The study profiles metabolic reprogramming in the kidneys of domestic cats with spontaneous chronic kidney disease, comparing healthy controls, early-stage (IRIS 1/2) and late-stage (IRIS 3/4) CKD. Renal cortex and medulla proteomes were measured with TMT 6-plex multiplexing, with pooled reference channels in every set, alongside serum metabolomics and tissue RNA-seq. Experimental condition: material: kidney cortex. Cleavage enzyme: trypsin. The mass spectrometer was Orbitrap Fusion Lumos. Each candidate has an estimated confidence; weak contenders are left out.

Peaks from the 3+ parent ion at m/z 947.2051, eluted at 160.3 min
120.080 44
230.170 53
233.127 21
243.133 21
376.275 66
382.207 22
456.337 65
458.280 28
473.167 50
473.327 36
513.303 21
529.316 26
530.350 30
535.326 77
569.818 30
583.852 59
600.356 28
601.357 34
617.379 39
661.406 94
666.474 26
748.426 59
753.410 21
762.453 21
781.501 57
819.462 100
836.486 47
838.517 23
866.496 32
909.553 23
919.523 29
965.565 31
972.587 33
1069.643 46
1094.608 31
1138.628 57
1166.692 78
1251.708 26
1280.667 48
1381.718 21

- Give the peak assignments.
  376.28 (y1 +K[+229.1629]), 661.41 (y4 +PTS), 762.45 (y5 +T), 972.59 (y7 +PL), 1069.64 (y8 +P), 535.33 (y8++), 1166.69 (y9 +P), 583.85 (y9++), 456.34 (b2 +[+229.1629]-LL), 666.47 (b4 +PI), 781.50 (b5 +D), 838.52 (b6 +G), 909.55 (b7 +A), 1138.63 (b9 +ND), 1251.71 (b10 +L), 120.08 (imm. F), 230.17 (intact tag)

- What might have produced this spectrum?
  [+229.1629]-LLPIDGANDLFFQPPPLTPTSK[+229.1629]
Reliability: 99%

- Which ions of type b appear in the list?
  b2, b4, b5, b6, b7, b9 and b10.

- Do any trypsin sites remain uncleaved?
  No.